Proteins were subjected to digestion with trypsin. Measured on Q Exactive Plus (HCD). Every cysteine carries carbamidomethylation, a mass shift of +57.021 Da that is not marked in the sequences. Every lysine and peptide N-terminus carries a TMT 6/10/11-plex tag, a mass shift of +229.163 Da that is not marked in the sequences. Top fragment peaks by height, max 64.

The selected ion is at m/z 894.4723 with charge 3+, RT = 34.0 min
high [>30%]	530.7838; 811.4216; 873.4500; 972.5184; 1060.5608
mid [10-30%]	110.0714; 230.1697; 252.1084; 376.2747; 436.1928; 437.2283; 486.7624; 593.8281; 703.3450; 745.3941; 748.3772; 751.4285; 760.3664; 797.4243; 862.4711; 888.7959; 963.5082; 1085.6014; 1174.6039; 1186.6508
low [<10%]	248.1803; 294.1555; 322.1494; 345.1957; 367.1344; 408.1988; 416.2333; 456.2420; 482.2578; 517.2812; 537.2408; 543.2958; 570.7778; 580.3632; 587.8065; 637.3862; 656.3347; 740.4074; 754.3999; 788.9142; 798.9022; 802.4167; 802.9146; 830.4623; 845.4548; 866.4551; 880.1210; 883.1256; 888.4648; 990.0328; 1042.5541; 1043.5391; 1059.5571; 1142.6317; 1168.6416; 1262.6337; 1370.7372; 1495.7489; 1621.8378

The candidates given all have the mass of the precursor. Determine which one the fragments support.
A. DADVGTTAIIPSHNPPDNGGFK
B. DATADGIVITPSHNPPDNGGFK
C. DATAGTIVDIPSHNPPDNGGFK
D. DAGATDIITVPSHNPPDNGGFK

Choice B (DATADGIVITPSHNPPDNGGFK).

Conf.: firm
Annotated peaks: y8 = 1060.56; y8^2+ = 530.78; b14^2+ = 811.42; b8 = 972.52; b7 = 873.45; immonium H = 110.07; b5 = 703.35; b10 = 1186.65; b9 = 1085.60; PSHN internal = 436.19; y12^2+ = 748.38; y5 = 751.43; y7 = 963.51; prec-NH3^3+ = 888.80; y9 = 1174.60; intact tag = 230.17; b13-H2O^2+ = 745.39; b6 = 760.37; HN internal = 252.11; y1 = 376.27; b13^2+ = 754.40; y4 = 637.39; y10^2+ = 656.33; y12 = 1495.75; b1 = 345.20; prec-H2O^3+ = 888.46; b14 = 1621.84; b10-H2O = 1168.64; y6 = 866.46; y13^2+ = 798.90; y7^2+ = 482.26; y9^2+ = 587.81; b14-NH3^2+ = 802.91; b2 = 416.23; b12 = 1370.74; y8-NH3 = 1043.54; a7 = 845.45; b14-H2O^2+ = 802.42; b3 = 517.28; y17^2+ = 990.03; y3 = 580.36; PSH internal = 322.15; y8-H2O = 1042.55